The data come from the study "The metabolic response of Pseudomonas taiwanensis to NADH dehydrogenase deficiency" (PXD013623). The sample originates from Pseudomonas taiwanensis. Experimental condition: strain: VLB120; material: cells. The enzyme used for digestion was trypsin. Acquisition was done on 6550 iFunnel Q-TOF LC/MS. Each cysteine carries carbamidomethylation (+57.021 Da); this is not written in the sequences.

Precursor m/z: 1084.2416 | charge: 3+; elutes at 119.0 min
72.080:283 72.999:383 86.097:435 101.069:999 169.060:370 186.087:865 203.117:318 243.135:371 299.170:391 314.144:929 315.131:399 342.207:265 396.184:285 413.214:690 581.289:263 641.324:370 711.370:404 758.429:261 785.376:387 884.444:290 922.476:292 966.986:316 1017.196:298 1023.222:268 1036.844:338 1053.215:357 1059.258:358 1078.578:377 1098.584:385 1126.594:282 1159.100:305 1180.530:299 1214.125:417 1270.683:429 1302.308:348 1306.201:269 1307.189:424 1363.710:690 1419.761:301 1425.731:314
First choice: ANQVLNAILDSITGALDKDTVTLVGFGTFEK
Est. probability: 90%
PTMs: none
Precursor error: -3.2 ppm
Backbone bonds with an ion: 10 of 30
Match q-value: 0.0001
Measured neutral mass: 3249.703 Da
Order taken from the database: A1-N2, L5-N6, L9-V21, T22-L23, G25-F26, G27-K31
Ion assignments:
mz,ion
581.289,y5
785.376,y7 +GF
884.444,y8 +V
1098.584,y10 +TL
1214.125,y23^2
1270.683,y24^2 +I
1306.201,y25^2 +A
1419.761,y27^2 +LN
186.087,b2 +AN
314.144,b3 +Q
413.214,b4 +V
711.370,b7 +LNA
169.060,b2-17
396.184,b4-17
1078.578,p-17^3
299.170,internal-LNA
72.080,Imm-V
86.097,Imm-L/I
101.069,Imm-Q